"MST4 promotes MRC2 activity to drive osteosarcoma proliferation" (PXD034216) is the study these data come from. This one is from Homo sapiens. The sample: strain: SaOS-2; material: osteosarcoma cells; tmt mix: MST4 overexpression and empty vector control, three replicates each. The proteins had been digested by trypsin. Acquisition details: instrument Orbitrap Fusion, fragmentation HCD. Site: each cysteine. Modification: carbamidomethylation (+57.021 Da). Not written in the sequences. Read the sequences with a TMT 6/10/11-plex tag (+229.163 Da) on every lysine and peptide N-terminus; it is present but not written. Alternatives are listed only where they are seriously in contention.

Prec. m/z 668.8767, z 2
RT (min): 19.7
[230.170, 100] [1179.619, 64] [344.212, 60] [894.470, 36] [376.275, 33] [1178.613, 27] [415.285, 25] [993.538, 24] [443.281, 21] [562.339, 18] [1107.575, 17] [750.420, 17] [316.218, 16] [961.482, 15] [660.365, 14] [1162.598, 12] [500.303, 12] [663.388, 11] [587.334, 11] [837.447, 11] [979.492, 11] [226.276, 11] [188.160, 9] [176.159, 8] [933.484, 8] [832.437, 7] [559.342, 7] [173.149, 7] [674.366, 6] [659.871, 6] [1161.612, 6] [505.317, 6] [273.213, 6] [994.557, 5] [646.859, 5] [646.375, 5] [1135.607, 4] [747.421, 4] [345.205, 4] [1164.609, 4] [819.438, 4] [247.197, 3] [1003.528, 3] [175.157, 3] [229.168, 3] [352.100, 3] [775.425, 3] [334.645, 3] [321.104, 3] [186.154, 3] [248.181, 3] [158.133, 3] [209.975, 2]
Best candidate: NVGSSTGEK (very strong)
Formula: C50[13C]8H99N13[15N]2O20; Theoretical neutral mass: 1335.7400 Da; Precursor mass error: -0.9 ppm; Matched intensity: 66%; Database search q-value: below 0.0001; Species: Homo sapiens; Neutral mass: 1335.739 Da; Residues the ladder does not order: none
Marked peaks: intact tag = 230.170 | a1+ = 316.218 | b1+ = 344.212 | y1+ = 376.275 | a2+ = 415.285 | b2+ = 443.281 | b3+ = 500.303 | y2+ = 505.317 | a4+ = 559.342 | y3+ = 562.339 | b4+ = 587.334 | a5+ = 646.375 | p-H2O++ = 659.871 | p-NH3++ = 660.365 | y4+ = 663.388 | b5+ = 674.366 | y5+ = 750.420 | y6-H2O+ = 819.438 | b7+ = 832.437 | y6+ = 837.447 | y7+ = 894.470 | a8+ = 933.484 | b8+ = 961.482 | y8+ = 993.538